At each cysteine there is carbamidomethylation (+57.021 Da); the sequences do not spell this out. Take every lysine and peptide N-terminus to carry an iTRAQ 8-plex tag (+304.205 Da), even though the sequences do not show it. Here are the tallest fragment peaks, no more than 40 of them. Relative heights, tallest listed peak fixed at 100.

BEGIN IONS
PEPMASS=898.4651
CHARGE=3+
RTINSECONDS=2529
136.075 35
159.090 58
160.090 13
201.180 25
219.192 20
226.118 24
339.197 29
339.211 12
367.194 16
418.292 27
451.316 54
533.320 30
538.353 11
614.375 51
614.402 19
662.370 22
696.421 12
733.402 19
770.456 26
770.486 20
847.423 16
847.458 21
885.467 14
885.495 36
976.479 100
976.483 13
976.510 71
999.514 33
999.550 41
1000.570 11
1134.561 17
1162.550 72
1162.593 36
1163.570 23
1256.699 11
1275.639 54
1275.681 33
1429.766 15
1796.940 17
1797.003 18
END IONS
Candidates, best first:
- IDEANEWIYSGINNGVYK (prob. 99%)
PTMs: only the fixed ones
Monoisotopic mass: 2692.3958 Da
Precursor error: -8.3 ppm
Explained intensity: 43%
From protein: GST C-terminal domain-containing protein (Ahy_B04g070758, A0A444ZJ26)
Taxon: Arachis hypogaea
Observed mass: 2692.373 Da
Identified fragments:
451.316 → y(1)
614.375 → y(2)
770.486 → y(4)
418.292 → b(1)
533.320 → b(2)
662.370 → b(3)
733.402 → b(4)
847.458 → b(5)
976.483 → b(6)
1162.550 → b(7)
1275.639 → b(8)
696.421 → y(3)-17
1134.561 → a(7)
136.075 → imm. Y
159.090 → imm. W

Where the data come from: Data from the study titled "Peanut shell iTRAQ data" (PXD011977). The sample originates from Arachis hypogaea. Recorded for this sample: run type: fraction series; material: shell; extract: high-pH reversed-phase peptide fraction; itraq channels: mixed treatment conditions. Proteolytic enzyme: trypsin. MS used: TripleTOF 5600.